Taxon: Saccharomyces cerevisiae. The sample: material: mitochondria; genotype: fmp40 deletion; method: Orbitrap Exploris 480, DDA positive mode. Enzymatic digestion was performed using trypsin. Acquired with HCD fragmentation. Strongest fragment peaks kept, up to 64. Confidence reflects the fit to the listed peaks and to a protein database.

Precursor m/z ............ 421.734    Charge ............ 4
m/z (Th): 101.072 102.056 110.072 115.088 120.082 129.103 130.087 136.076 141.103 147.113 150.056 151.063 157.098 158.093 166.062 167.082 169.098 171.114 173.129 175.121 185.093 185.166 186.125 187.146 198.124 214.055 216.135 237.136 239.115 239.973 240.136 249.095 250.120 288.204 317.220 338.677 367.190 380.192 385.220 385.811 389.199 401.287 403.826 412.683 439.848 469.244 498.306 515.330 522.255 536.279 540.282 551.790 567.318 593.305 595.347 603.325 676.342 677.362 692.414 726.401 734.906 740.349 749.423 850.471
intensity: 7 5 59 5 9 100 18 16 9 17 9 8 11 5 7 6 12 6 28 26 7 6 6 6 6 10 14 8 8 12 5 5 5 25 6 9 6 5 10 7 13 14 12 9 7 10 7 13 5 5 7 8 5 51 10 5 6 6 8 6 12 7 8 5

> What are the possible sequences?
{"SKPAEALHTGPPIHTK": "90%"}

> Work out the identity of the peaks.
{"y1": 147.113, "y3": 385.220, "y4": 498.306, "y5": 595.347, "y6": 692.414, "y7": 749.423, "y8": 850.471, "y14(2+)": 734.906, "b2": 216.135, "b3(2+)": 157.098, "y1-18": 129.103, "y1-17": 130.087, "y13-18(2+)": 677.362, "b2-18": 198.124, "b11-18(2+)": 536.279, "imm(E)": 102.056, "imm(H)": 110.072}

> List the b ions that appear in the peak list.
b2 and b3.